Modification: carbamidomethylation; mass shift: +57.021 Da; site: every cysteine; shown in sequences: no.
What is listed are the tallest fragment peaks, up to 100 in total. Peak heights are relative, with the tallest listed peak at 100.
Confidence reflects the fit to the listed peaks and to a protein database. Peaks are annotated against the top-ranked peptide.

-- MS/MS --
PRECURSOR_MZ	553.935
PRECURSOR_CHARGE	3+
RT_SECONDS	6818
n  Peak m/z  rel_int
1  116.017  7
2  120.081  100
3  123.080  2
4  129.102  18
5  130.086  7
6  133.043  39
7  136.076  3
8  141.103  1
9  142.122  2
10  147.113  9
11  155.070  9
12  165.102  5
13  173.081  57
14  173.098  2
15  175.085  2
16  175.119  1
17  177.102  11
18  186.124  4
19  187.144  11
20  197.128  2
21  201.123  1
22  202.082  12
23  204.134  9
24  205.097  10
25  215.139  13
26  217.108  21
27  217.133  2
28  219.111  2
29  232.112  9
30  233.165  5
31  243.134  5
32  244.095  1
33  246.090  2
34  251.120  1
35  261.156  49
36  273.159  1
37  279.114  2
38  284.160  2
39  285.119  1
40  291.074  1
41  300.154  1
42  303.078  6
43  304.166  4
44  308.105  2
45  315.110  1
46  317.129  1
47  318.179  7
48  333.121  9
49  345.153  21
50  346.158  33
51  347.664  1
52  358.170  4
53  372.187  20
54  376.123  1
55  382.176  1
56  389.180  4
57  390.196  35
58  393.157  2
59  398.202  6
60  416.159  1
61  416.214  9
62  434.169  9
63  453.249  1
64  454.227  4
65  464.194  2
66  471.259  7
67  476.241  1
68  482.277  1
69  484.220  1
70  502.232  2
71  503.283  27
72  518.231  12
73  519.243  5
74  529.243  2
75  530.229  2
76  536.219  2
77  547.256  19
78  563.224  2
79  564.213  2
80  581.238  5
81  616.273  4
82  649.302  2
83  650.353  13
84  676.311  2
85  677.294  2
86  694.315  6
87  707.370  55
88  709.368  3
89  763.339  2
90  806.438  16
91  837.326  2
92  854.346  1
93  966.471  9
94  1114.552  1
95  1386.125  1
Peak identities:
  147.113 y1 +K
  204.134 y2 +G
  261.156 y3 +G
  390.196 y4 +E
  503.283 y5 +L
  650.353 y6 +F
  707.370 y7 +G
  806.438 y8 +V
  966.471 y9 +C
  215.139 b2 +IT
  416.214 b4 +NS
  547.256 b5 +M
  694.315 b6 +F
  854.346 b7 +C
  129.102 y1-H2O
  130.086 y1-NH3
  186.124 y2-H2O
  372.187 y4-H2O
  197.128 b2-H2O
  398.202 b4-H2O
  529.243 b5-H2O
  530.229 b5-NH3
  676.311 b6-H2O
  677.294 b6-NH3
  837.326 b7-NH3
  187.144 a2
  177.102 int GF-CO
  202.082 int NS
  205.097 int GF
  243.134 int LE
  244.095 int EGG
  251.120 int MF-CO
  279.114 int MF
  300.154 int LEG
  304.166 int VGF
  308.105 int FC
  315.110 int NSM-H2O
  317.129 int CVG
  318.179 int GFL
  333.121 int NSM
  434.169 int TNSM
  464.194 int FCVG
  120.081 imm. F
  133.043 imm. C(cam)
Suggested sequence: ITNSMFCVGFLEGGK
Assignment confidence: toss-up, 50%
Runners-up: ITSNMFCVGFLEGGK (toss-up, 40%)
More than one peptide fits the precursor and some of the fragments.

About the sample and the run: Sample conditions: organism: human gut metagenome; material: feces; clinical group: idiopathic REM sleep behaviour disorder. The digesting enzyme was trypsin. The spectra were recorded on Q Exactive HF.